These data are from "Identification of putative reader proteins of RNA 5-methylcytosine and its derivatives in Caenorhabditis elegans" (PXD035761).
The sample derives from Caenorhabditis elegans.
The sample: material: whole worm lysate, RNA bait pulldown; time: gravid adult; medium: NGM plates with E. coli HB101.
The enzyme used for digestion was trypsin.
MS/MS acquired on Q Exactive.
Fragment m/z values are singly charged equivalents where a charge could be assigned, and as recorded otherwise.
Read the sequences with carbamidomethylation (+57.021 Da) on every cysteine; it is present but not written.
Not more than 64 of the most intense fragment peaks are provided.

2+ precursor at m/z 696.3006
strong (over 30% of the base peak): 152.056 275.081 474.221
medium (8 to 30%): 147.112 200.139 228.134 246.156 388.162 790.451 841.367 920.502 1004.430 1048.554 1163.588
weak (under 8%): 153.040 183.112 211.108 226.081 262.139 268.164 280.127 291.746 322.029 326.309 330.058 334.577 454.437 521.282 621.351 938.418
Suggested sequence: NCLYGFYPDDK
How sure: 0.99
Modifications: only the fixed ones; Theoretical neutral mass: 1390.5864 Da; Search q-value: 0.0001; Precursor neutral mass: 1390.587 Da
Fragment annotation: 474.221 y4, 275.081 b2, 1004.430 y8, 841.367 y7, 388.162 b3, 147.112 y1, 262.139 y2